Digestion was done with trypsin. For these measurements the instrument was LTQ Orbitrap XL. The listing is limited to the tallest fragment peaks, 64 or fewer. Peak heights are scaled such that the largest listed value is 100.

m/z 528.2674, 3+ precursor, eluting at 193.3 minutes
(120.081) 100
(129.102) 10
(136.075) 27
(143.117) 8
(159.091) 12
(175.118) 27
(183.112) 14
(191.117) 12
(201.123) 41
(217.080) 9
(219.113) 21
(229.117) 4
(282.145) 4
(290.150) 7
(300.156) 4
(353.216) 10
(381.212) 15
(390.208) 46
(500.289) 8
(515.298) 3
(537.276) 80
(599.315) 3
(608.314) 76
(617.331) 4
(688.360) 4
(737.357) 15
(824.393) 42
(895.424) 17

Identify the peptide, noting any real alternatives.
{"EVAVFAAASEAFSQR": "very high, 99%"}

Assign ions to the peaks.
120.081 [Imm-F], 175.118 [y_1], 191.117 [int FA-CO], 201.123 [a_2], 217.080 [int SE], 219.113 [int FA], 229.117 [b_2], 282.145 [b_3-H2O], 290.150 [int FAA], 300.156 [b_3], 381.212 [b_4-H2O], 390.208 [y_3], 537.276 [y_4], 599.315 [b_6-H2O], 608.314 [y_5], 617.331 [b_6], 688.360 [b_7], 737.357 [y_6], 824.393 [y_7], 895.424 [y_8]

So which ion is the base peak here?
That peak, m/z 120.081, is Imm-F: the immonium ion of phenylalanine.

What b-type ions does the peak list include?
b2, b3, b6 and b7.